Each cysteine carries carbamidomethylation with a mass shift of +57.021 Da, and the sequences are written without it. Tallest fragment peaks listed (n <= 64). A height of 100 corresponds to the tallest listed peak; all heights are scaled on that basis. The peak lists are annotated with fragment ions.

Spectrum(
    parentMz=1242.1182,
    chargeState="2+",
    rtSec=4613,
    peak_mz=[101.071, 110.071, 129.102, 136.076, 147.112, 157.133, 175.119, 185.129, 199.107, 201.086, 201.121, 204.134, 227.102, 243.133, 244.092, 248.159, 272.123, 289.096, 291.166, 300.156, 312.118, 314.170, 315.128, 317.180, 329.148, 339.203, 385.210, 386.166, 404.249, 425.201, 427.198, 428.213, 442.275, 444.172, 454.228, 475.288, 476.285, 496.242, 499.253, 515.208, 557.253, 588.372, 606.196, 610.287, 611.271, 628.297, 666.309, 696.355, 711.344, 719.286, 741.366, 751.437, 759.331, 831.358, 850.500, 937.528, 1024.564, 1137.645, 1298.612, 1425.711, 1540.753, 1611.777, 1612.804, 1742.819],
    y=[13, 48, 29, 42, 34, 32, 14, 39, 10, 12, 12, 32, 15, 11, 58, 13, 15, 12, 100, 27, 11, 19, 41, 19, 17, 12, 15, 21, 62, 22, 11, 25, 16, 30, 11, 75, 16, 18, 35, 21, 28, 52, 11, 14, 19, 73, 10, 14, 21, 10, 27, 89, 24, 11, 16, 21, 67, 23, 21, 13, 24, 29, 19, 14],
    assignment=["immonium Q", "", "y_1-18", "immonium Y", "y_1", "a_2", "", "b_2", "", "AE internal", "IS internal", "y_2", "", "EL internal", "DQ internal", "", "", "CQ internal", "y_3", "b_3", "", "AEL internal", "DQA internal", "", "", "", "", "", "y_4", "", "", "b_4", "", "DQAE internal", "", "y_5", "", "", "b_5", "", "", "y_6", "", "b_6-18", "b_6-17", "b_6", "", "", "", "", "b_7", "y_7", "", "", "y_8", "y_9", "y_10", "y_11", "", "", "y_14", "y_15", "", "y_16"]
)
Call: AIDQAELMADCQISSVYLALSGK (99%)
Mods: only the fixed ones; Calculated mass: 2482.2084 Da; Intensity explained: 70%; Cleavages seen: 19 of 22; Precursor neutral mass: 2482.222 Da; Residues whose order the peaks leave open: A1-I2, D10-Q12

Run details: enzyme=trypsin. Precursors were fragmented using HCD; instrument: Q Exactive HF.